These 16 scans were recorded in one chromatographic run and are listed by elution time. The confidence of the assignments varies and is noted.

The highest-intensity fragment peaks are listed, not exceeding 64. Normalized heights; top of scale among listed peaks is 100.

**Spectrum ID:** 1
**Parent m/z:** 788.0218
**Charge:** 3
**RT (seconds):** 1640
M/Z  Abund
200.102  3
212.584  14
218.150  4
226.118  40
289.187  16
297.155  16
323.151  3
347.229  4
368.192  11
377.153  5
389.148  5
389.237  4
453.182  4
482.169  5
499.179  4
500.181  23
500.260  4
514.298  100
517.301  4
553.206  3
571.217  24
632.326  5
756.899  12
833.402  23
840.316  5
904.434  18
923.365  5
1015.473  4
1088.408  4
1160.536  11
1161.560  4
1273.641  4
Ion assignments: y3 +LEK at 389.237, y4 +Q at 517.301, y5 +D at 632.326, y7 +SN at 833.402, y8 +A at 904.434, y11 +GAQ at 1160.536, y12 +I at 1273.641, b3 +QGH at 323.151, b7++ at 377.153, y9-NH3 at 1015.473
Rank 1: QGHPM[Oxidation]DATTMIGAQASNDQLEK at M+3
How sure: 0.35
Competing matches: QGHPM[Oxidation]DATTMIGAQ[Deamidated]ASNDQLEK at M+2 (0.30); QGHPMDATTM[Oxidation]IGAQASNDQLEK at M+3 (0.15); anything else (0.20)

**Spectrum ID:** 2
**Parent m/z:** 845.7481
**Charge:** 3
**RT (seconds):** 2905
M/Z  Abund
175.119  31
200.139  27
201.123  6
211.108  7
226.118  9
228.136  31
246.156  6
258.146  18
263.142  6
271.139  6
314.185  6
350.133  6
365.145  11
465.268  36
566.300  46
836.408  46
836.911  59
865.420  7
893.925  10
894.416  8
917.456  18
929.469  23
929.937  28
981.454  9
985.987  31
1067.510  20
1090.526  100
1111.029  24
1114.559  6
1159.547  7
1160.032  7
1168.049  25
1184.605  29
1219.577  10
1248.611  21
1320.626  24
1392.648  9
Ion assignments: y1 +R at 175.119, y8++ at 465.268, y10++ +SD at 566.300, y14++ at 836.408, y15++ +D at 893.925, y17++ +LA at 985.987, y18++ +Y at 1067.510, y19++ +S at 1111.029, y20++ +N at 1168.049, b2 +AK at 200.139, b3 +N at 314.185, y10-NH3 at 1114.559, y12-NH3 at 1392.648, y20-NH3++ at 1159.547, internal ADY at 350.133, internal NSY at 365.145, y14++ M+1 at 836.911
Rank 1: AKNSYLADYVYDSDNQATLARR at M+1
How sure: 0.90
Competing matches: -
Molecular formula: C109H168N32O38
Bond coverage: 9 of 21

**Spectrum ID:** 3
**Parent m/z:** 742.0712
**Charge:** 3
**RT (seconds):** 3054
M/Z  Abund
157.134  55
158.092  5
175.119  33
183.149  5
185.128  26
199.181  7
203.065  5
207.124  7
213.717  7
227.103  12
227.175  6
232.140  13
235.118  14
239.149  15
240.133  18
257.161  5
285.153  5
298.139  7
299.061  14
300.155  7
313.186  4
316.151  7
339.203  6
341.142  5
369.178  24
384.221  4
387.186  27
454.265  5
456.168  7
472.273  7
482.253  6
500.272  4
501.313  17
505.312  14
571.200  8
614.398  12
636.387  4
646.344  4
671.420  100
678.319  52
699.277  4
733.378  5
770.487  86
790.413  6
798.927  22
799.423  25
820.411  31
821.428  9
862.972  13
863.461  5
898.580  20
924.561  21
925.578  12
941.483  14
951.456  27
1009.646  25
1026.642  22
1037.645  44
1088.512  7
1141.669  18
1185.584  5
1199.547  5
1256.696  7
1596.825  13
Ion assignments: y1 +R at 175.119, y2 +G at 232.140, y6 at 646.344, y7 +S at 733.378, y8 +S at 820.411, y9 +M at 951.456, y10 +H at 1088.512, b2 +LL at 227.175, b5 +ASD at 500.272, y1-NH3 at 158.092, b5-H2O at 482.253, b9-H2O++ at 454.265, a2 at 199.181, a5 at 472.273
Rank 1: LLASDRVVALPHMSSATIEGR at M+1
How sure: 0.99
Competing matches: -
Molecular formula: C95H163N29O30S
Bond coverage: 9 of 20
Probably co-isolated: ALDSLKPENDDQKVGINIVR (3+, m/z 742.07): b2 at 185.128, b3 at 300.155, b4 at 387.186, y4 at 501.313, y5 at 614.398, y6 at 671.420, y7 at 770.487, y8 at 898.580, y9 at 1026.642, y10 at 1141.669, y11 at 1256.696, y14 at 1596.825

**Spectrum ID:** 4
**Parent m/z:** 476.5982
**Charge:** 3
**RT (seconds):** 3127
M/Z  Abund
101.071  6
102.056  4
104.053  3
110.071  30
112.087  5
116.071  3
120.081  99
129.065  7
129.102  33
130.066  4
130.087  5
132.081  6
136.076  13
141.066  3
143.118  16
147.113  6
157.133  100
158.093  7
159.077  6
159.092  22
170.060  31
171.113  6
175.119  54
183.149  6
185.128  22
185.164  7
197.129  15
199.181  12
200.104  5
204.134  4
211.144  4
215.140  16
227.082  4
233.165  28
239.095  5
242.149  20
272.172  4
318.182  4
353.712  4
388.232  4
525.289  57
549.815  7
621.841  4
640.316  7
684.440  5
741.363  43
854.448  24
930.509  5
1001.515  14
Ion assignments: y1 +R at 175.119, y3 +NV at 388.232, y4 +H at 525.289, y5 +D at 640.316, y6 +T at 741.363, y7 +I at 854.448, y8 +F at 1001.515, b2 +AI at 185.128, y1-NH3 at 158.093, a2 at 157.133, internal AG-CO at 101.071, internal AG at 129.065, internal GI-CO at 143.118, internal GI at 171.113, internal IT-H2O at 197.129, internal IT at 215.140, internal IAG at 242.149, internal GIF at 318.182, immonium H at 110.071, immonium R-NH3 at 112.087, immonium F at 120.081
Rank 1: AIAGIFITDHNVR at M+1
How sure: 0.99
Competing matches: -
Molecular formula: C64H103N19O18
Bond coverage: 8 of 12

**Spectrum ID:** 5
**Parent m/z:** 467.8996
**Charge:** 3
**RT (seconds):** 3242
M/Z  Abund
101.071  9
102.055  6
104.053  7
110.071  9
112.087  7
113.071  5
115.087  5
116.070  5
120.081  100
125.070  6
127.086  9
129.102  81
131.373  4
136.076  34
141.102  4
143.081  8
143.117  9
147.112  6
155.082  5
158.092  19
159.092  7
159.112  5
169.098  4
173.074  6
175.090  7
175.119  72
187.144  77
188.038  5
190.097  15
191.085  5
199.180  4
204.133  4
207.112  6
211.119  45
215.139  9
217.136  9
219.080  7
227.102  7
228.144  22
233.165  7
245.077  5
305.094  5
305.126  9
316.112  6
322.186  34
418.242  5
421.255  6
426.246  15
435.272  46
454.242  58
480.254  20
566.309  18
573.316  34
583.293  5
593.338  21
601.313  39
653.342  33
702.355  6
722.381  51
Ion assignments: y1 +R at 175.119, y2 +F at 322.186, y3 +L at 435.272, y4 +M at 566.309, y5 +S at 653.342, b2 +AR at 228.144, b4 +PE at 454.242, b5 +F at 601.313, y1-NH3 at 158.092, y3-NH3 at 418.242, b2-NH3 at 211.119, b5-H2O at 583.293, a4 at 426.246, a5 at 573.316, internal SM-CO at 191.085, internal SM at 219.080, internal PE at 227.102, immonium E at 102.055, immonium M at 104.053, immonium R-NH3 at 112.087, immonium F at 120.081
Rank 1: ARPEFM[Oxidation]SMLFR at M+1
How sure: 0.99
Competing matches: -
Molecular formula: C62H97N17O16S2
Bond coverage: 8 of 10

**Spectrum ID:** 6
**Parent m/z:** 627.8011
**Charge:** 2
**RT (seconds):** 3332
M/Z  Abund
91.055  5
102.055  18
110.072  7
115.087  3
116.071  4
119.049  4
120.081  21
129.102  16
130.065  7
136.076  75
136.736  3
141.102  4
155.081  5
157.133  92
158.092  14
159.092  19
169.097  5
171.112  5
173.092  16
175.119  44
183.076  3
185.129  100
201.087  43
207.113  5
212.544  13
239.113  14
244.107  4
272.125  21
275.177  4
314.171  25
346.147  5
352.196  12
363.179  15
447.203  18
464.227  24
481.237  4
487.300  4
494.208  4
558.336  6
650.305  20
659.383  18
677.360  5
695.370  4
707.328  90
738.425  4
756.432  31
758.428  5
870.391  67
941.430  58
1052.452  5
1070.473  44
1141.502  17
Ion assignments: no ion series assigned
Rank 1: unidentified

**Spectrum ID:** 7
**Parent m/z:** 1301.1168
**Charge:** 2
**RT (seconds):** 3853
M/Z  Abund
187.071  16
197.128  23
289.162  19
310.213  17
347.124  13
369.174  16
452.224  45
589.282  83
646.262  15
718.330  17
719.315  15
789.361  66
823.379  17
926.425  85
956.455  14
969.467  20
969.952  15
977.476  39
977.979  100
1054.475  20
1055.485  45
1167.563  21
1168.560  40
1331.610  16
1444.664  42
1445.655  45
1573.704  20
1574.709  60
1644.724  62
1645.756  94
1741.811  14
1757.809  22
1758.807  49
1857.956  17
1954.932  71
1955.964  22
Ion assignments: y2 +NR at 289.162, y3 +Y at 452.224, y4 +H at 589.282, y5 +E at 718.330, y6 +A at 789.361, y7 +H at 926.425, y8 +Q at 1054.475, y9 +L at 1167.563, y11 +NY at 1444.664, y12 +E at 1573.704, y13 +A at 1644.724, y14 +L at 1757.809, y16++ +PV at 977.476, b2 +DA at 187.071, b7 at 646.262, b4-H2O at 369.174, internal PV at 197.128, internal PVL at 310.213, y16++ M+1 at 977.979, y8 M+1 at 1055.485, y9 M+1 at 1168.560, y11 M+1 at 1445.655, y12 M+1 at 1574.709, y14 M+1 at 1758.807
Rank 1: DALSSGDPVLAENYLQHAEHYNR at M+2
How sure: 0.85
Competing matches: DALSSGDPVLAEN[Deamidated]YLQHAEHYNR at M+1 (0.10)
The 1 Da shift has two readings: isotope or deamidation.
Molecular formula: C112H167N33O39
Bond coverage: 14 of 22

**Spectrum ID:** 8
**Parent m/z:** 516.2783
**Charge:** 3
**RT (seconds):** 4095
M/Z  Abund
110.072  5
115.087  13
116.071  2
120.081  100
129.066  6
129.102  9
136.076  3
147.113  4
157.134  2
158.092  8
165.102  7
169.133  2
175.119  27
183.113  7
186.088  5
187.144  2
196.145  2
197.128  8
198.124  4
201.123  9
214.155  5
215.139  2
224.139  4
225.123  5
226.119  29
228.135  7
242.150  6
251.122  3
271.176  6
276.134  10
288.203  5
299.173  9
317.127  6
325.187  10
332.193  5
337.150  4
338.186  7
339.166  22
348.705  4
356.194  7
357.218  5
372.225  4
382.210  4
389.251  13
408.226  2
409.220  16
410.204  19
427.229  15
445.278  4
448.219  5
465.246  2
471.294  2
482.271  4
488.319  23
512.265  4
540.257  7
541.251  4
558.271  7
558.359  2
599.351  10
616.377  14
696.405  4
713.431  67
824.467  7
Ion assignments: y1 +R at 175.119, y2 +L at 288.203, y3 +T at 389.251, y4 +V at 488.319, y5 +Q at 616.377, y6 +P at 713.431, y6++ at 357.218, b2 +QL at 242.150, b3 +N at 356.194, b4 +A at 427.229, b5 +M at 558.271, y1-NH3 at 158.092, y2-NH3 at 271.176, y3-NH3 at 372.225, y4-NH3 at 471.294, y5-NH3 at 599.351, y6-NH3 at 696.405, y6-NH3++ at 348.705, y7-NH3 at 824.467, b2-H2O at 224.139, b2-NH3 at 225.123, b3-H2O at 338.186, b3-NH3 at 339.166, b4-H2O at 409.220, b4-NH3 at 410.204, b5-H2O at 540.257, a2 at 214.155, internal VT-H2O at 183.113, internal NA at 186.088, internal TL-CO at 187.144, internal TL-H2O at 197.128, internal QP-CO at 198.124, internal VT at 201.123, internal TL at 215.139, internal QP at 226.119, internal LN at 228.135, internal FQ at 276.134, internal LNA at 299.173, internal NAM at 317.127, internal PQV at 325.187, immonium F at 120.081
Rank 1: QLNAMFQPQVTLR at M+1
How sure: 0.99
Competing matches: -
Molecular formula: C68H112N20O19S
Bond coverage: 10 of 12

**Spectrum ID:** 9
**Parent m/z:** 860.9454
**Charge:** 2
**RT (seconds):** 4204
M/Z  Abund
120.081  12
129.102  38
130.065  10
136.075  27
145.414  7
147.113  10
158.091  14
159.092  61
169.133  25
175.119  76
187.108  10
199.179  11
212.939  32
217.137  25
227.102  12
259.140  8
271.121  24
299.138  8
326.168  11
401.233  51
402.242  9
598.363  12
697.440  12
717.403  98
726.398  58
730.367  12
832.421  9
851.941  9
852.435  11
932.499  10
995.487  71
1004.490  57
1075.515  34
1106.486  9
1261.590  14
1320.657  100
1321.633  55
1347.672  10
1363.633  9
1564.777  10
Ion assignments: no ion series assigned
Rank 1: no peptide assigned

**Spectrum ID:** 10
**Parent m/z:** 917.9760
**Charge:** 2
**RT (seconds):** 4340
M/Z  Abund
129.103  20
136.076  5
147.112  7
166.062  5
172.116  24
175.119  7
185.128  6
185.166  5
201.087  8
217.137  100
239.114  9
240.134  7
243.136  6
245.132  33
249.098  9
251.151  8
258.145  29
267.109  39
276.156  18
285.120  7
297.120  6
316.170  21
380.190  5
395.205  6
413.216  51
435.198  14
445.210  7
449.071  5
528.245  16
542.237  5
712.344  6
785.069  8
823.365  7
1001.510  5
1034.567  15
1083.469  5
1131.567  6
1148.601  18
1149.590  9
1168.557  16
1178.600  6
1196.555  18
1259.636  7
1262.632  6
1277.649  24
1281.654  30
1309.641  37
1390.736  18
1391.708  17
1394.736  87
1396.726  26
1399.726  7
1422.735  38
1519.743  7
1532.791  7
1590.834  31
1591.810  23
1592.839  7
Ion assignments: y1 +K at 147.112, y2 +E at 276.156, y3 +H at 413.216, y10 at 1277.649, y11 +L at 1390.736, y13 +AE at 1590.834, b2 +MI at 245.132, b3 +A at 316.170, b4 +E at 445.210, b7 +LE[Cation:Na]N at 823.365, b9 +PY at 1083.469, b10 +I at 1196.555, b11 +L at 1309.641, b12 +I at 1422.735, y1-H2O at 129.103, y2-H2O at 258.145, y3-H2O at 395.205, y10-H2O at 1259.636, a2 at 217.137, a11 at 1281.654, a12 at 1394.736, internal IA at 185.128, internal AE at 201.087, internal HE-CO at 239.114, internal EL at 243.136, internal HE-H2O at 249.098, internal IH at 251.151, internal HE at 267.109, internal IHE at 380.190, immonium Y at 136.076
Rank 1: MIAELENPYILIHEK, carrying a sodium ion in place of a proton (+21.982 Da) at an undetermined site
How sure: 0.90
Competing matches: -

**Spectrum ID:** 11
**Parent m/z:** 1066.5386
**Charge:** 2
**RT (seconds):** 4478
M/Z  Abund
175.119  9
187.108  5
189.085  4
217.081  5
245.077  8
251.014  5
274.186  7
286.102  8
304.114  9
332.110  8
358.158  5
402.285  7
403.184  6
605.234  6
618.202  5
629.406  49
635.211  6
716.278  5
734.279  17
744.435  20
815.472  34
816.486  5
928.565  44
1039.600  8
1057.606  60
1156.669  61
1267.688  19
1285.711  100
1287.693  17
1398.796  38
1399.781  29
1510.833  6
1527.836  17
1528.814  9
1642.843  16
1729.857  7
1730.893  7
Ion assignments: no ion series assigned
Rank 1: unassigned

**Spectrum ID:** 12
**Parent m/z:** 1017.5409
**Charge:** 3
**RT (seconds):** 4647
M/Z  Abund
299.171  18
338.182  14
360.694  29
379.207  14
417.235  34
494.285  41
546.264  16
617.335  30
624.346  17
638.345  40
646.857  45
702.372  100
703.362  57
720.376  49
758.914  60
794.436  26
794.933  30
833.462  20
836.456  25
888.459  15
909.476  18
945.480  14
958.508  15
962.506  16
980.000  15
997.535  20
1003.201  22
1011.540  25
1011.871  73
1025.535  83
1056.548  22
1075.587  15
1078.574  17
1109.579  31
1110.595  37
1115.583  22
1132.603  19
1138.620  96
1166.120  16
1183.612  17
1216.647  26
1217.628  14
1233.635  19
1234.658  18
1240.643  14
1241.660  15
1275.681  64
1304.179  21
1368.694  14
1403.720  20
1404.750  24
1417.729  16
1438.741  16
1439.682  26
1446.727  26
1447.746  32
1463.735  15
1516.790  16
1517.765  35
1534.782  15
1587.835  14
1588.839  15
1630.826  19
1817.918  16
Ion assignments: y3 +YRR at 494.285, y5 +PE at 720.376, y5++ at 360.694, y6 +I at 833.462, y6++ at 417.235, y7 +E at 962.506, y8 +L at 1075.587, y9 +G at 1132.603, y10 +T at 1233.635, y10++ at 617.335, y12 +TE at 1463.735, y13 +A at 1534.782, y15++ +QL at 888.459, b9 at 1025.535, b10 +I at 1138.620, b11 +H at 1275.681, b11++ at 638.345, b12 +Q at 1403.720, b12++ at 702.372, b13++ +L at 758.914, b14 +A at 1587.835, b14++ at 794.436, b16 +TE at 1817.918, b16++ at 909.476, b20++ at 1109.579, b21++ +I at 1166.120, b25++ at 1438.741, y5-NH3 at 703.362, y7-NH3 at 945.480, y9-NH3 at 1115.583, y10-NH3 at 1216.647, y12-NH3 at 1446.727, y13-H2O at 1516.790, y13-NH3 at 1517.765, y14-NH3 at 1630.826, b15-NH3++ at 836.456, b18-NH3++ at 980.000, a9 at 997.535, p-H2O+++ at 1011.540, p-NH3+++ at 1011.871, internal IHQ at 379.207, internal PEYR at 546.264, b14++ M+1 at 794.933, b14 M+1 at 1588.839
Rank 1: GQVE[Methyl]QIRGE[Methyl]IHQLATETGLEIPEYRR
How sure: 0.30
Competing matches: GQVE[Methyl]QIR[Methyl]GEIHQLATETGLEIPEYRR (0.20); GQVEQIR[Methyl]GE[Methyl]IHQLATETGLEIPEYRR (0.20); anything else (0.30)
The fragments leave the site open.

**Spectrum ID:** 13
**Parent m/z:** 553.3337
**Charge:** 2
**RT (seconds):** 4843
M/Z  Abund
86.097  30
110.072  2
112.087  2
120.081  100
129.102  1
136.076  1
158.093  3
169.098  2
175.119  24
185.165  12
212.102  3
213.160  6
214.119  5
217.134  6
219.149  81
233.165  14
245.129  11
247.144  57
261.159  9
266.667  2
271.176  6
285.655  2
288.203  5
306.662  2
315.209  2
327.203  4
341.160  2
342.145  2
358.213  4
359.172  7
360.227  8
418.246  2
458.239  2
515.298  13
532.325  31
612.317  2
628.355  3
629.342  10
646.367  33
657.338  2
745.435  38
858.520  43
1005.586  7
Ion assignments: y1 +R at 175.119, y2 +I at 288.203, y4 +PF at 532.325, y4++ at 266.667, y5 +N at 646.367, y6 +V at 745.435, y7 +L at 858.520, y8 +F at 1005.586, b2 +VF at 247.144, b3 +L at 360.227, y1-NH3 at 158.093, y2-NH3 at 271.176, y3-NH3 at 418.246, y4-NH3 at 515.298, y5-NH3 at 629.342, a2 at 219.149, internal LV-CO at 185.165, internal NP at 212.102, internal LV at 213.160, internal VN at 214.119, internal PF-CO at 217.134, internal FL-CO at 233.165, internal PF at 245.129, internal FL at 261.159, internal LVN at 327.203, internal PFI at 358.213, internal NPF at 359.172, internal VNPF at 458.239, immonium L/I at 86.097, immonium R-NH3 at 112.087, immonium F at 120.081
Rank 1: VFLVNPFIR at M+1
How sure: 0.99
Competing matches: -
Molecular formula: C55H85N13O11
Bond coverage: 7 of 8

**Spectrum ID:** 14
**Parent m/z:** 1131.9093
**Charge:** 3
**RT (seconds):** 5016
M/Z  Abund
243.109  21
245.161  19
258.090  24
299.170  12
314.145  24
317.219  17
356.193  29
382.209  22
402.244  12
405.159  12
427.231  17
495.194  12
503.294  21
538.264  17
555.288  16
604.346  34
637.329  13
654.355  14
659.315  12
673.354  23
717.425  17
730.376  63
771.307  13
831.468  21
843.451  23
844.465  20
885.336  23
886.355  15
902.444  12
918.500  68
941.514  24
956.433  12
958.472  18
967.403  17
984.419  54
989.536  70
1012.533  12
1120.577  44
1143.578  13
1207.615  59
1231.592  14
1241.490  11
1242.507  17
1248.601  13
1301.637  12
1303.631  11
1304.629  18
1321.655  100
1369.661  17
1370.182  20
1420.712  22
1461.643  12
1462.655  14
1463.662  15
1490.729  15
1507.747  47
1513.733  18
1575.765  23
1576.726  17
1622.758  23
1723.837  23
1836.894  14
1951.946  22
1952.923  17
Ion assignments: y3 +QVR at 402.244, y4 +T at 503.294, y5 +T at 604.346, y6 +L at 717.425, y7 +N at 831.468, y8 +S at 918.500, y9 +A at 989.536, y10 +M at 1120.577, y11 +S at 1207.615, y12 +N at 1321.655, y13 +V at 1420.712, y14 +S at 1507.747, y15 +D at 1622.758, y16 +T at 1723.837, y17 +L at 1836.894, y18 +D at 1951.946, y26++ at 1369.661, b4 at 356.193, b5 +A at 427.231, b6 +Q at 555.288, b7 +V at 654.355, y12-H2O at 1303.631, y12-NH3 at 1304.629, y14-NH3 at 1490.729, b6-NH3 at 538.264, b7-NH3 at 637.329, internal GGQ at 243.109, internal AQV at 299.170, internal GGQA at 314.145
Rank 1: LGGQAQVSGVAGTWKDLTDSVNSMASNLTTQVR at M+2
How sure: 0.99
Competing matches: -
Molecular formula: C142H235N43O51S
Bond coverage: 20 of 32

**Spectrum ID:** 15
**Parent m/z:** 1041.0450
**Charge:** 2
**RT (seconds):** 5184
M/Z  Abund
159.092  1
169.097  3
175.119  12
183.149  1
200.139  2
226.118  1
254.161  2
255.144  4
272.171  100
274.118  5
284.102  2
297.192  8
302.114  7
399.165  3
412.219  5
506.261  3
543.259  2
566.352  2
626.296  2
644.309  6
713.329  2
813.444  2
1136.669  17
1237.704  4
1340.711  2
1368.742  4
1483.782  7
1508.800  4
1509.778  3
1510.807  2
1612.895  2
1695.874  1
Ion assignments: y1 +R at 175.119, y2 +P at 272.171, y7 at 813.444, y10 +PLI at 1136.669, b2 +DW at 302.114, b3 +P at 399.165, b6 +AKD at 713.329, b13 at 1508.800, y2-H2O at 254.161, y2-NH3 at 255.144, b2-H2O at 284.102, a2 at 274.118, internal PA at 169.097, internal AK at 200.139, internal PAK at 297.192, internal PAKD at 412.219, internal PAKDM at 543.259, internal PLIEL at 566.352, immonium W at 159.092
Rank 1: DWPAKDMVPLIELIADPR at M+2
How sure: 0.85
Competing matches: anything else (0.15)
Molecular formula: C95H151N23O27S
Bond coverage: 8 of 17

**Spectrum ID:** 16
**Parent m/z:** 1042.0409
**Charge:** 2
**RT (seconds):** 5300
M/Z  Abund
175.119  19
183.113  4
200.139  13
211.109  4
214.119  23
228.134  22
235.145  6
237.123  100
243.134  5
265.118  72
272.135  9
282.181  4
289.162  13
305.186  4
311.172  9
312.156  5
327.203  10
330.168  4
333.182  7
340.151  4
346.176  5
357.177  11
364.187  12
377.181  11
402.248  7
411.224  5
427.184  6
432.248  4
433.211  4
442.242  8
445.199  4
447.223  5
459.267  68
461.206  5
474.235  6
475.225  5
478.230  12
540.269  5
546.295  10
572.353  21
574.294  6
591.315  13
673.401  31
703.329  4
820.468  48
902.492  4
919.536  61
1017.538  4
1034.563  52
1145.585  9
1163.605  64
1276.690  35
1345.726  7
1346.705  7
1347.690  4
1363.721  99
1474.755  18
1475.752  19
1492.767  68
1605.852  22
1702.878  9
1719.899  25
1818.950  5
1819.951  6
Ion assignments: no ion series assigned
Rank 1: no reliable match

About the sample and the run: Sample source (organism): Hyphomicrobium sp. MC8b. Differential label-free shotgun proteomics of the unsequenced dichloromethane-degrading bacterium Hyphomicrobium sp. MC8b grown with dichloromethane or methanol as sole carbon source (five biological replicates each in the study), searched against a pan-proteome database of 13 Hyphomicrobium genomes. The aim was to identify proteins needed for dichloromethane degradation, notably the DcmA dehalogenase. Digestion: trypsin. Measured on Q Exactive HF.